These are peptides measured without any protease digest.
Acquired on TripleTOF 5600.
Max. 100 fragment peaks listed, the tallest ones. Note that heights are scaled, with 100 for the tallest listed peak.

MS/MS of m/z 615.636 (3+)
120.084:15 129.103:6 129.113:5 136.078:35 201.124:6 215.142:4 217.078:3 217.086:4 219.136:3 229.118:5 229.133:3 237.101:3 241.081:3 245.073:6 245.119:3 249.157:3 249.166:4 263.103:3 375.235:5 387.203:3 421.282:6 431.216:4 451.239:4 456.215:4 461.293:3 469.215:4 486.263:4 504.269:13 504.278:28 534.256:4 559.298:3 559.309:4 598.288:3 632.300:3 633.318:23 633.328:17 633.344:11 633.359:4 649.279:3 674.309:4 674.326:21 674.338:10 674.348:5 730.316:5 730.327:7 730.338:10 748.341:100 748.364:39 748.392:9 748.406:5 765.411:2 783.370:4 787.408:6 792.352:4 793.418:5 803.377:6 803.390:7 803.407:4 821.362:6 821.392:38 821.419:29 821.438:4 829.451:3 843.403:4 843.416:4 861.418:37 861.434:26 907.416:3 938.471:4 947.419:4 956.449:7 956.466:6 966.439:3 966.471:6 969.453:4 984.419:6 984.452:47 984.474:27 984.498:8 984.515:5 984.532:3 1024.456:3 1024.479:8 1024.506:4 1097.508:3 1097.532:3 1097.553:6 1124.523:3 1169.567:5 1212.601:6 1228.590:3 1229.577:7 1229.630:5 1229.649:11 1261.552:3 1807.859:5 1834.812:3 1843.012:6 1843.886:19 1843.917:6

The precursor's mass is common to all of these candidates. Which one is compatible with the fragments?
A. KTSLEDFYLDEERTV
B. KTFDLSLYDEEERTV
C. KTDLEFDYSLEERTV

Choice A, KTSLEDFYLDEERTV. Totals of matched b and y ions: 14 for A, 5 for B and 5 for C.

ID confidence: confident
Labelled peaks: 129.11 is Imm-R; 136.08 is Imm-Y; 201.12 is y_2-H2O+; 219.14 is y_2+; 375.24 is y_3+; 431.22 is y_7++; 486.26 is y_4-H2O+; 504.28 is y_4+; 559.31 is b_5+; 598.29 is b_10-NH3++; 633.32 is y_5+; 674.34 is b_6+; 730.34 is y_6-H2O+; 748.34 is y_6+; 803.39 is b_7-H2O+; 821.39 is b_7+; 843.42 is y_7-H2O+; 861.43 is y_7+; 966.47 is b_8-H2O+; 984.47 is b_8+; 1024.51 is y_8+; 1097.55 is b_9+; 1212.60 is b_10+